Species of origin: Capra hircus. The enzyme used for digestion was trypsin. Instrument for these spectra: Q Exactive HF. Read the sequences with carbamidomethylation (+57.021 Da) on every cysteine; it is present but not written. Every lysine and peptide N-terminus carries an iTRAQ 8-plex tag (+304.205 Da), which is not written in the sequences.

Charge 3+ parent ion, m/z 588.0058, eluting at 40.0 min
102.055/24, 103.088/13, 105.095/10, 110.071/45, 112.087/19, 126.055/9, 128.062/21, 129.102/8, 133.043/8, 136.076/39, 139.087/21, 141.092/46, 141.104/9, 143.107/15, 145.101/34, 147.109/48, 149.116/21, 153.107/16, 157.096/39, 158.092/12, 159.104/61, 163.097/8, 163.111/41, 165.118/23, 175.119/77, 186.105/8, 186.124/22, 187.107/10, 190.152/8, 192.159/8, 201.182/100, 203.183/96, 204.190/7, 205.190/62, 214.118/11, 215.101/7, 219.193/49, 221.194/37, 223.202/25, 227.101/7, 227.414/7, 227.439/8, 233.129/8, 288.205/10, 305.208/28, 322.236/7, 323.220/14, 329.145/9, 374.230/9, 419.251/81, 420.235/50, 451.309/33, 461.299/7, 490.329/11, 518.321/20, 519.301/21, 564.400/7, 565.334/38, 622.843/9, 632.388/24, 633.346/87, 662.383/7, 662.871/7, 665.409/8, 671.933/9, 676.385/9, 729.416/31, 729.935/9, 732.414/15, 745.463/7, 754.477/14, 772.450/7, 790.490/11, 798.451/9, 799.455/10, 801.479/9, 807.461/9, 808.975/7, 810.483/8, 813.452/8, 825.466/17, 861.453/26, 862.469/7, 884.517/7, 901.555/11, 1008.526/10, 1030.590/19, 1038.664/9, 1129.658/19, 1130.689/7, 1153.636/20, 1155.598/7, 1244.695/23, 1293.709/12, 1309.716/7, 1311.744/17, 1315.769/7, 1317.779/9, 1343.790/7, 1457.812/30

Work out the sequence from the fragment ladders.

The neutral mass calculated from the precursor m/z 588.0058 and charge 3+ is 1760.996 Da.

Series: y; read from: C-terminus; start: water plus a proton (19.018):
y1 175.119: +156.101 = R
y3 754.477: +579.358 = a gap consistent with F + K(+304.21)
y4 901.555: +147.078 = F
y5 1030.590: +129.035 = E
y6 1129.658: +99.068 = V
y7 1244.695: +115.037 = D
MH+ - last y ion: 517.31 = a gap consistent with N + V, after taking off the terminal +304.21

b ladder, read from the N-terminal end, beginning with a proton (1.007):
b1 419.251: +418.244 = N with the terminal +304.21
b2 518.321: +99.070 = V
b3 633.346: +115.025 = D
b4 732.414: +99.068 = V
b5 861.453: +129.039 = E
b6 1008.526: +147.073 = F
b7 1155.598: +147.072 = F
Whole peptide (MH+, less water) minus the last b ion: 588.39 = a gap consistent with K(+304.21) + R

Across the two ladders, b 1155.598 to the complement of y 175.119: 432.29 = K(+304.21)

The matched peptide reads NVDVEFFKR and has a calculated mass of 1761.003 Da.

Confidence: confident, 99%
Marked peaks: y1 (175.119), y3 (754.477), y4 (901.555), y5 (1030.590), y6 (1129.658), y6²⁺ (565.334), y7 (1244.695), y7²⁺ (622.843), b1 (419.251), b2 (518.321), b3 (633.346), b4 (732.414), b5 (861.453), b6 (1008.526), b7 (1155.598), y1-NH3 (158.092), y4-NH3 (884.517), a2 (490.329), E immonium (102.055), R-NH3 immonium (112.087), cleaved tag (305.208)